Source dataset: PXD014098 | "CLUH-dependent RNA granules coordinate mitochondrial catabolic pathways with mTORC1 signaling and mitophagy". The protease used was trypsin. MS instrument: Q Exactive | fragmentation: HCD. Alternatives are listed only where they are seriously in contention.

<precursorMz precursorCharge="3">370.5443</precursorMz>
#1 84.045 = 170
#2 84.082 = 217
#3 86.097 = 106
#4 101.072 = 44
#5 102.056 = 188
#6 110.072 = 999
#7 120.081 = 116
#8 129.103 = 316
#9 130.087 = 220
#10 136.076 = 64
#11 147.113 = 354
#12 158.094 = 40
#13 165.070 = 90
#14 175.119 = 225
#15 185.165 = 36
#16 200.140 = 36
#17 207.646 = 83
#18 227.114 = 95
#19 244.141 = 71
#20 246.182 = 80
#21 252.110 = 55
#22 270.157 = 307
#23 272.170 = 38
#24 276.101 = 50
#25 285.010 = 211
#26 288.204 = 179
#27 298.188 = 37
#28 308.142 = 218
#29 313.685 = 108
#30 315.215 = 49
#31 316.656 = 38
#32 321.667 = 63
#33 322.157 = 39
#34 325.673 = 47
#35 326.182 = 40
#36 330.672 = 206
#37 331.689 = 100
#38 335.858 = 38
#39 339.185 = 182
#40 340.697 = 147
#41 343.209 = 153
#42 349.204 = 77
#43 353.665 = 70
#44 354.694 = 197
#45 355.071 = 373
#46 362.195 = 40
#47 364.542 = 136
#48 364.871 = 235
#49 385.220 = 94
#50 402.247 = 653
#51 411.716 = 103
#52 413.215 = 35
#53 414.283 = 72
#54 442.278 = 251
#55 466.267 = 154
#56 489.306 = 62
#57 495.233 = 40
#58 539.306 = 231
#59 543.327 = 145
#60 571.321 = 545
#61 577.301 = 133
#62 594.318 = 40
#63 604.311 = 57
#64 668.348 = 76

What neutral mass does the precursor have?
1108.611 Da [(m/z − 1.00728) × 3].

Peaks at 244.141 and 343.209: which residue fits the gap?
With a residue mass of 99.068, valine (V) matches the gap of 99.068.

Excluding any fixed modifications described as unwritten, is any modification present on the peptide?
No modification to report.

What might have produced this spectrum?
SRVVEHNIR (near certain)

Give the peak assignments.
84.045 [imm(E-H2O)] | 86.097 [imm(L/I)] | 102.056 [imm(E)] | 110.072 [imm(H)] | 158.094 [y1-NH3] | 175.119 [y1] | 227.114 [b2-NH3] | 244.141 [b2] | 252.110 [HN internal] | 270.157 [y4(2+)] | 288.204 [y2] | 315.215 [a3] | 325.673 [y5-H2O(2+)] | 326.182 [b3-NH3] | 343.209 [b3] | 354.694 [b6(2+)] | 364.542 [precursor-H2O(3+)] | 364.871 [precursor-NH3(3+)] | 385.220 [y3-NH3] | 402.247 [y3] | 411.716 [b7(2+)] | 414.283 [a4] | 442.278 [b4] | 539.306 [y4] | 543.327 [a5] | 571.321 [b5] | 668.348 [y5]

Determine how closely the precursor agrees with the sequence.
Error +0.8 ppm vs. calculated m/z 370.5440.

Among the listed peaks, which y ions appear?
y1, y2, y3, y4 and y5.

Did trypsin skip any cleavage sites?
Missed sites: 1, after R2.

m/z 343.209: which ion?
Assignment for m/z 343.209: b3, i.e. the first 3 residues (SRV), charge 1+.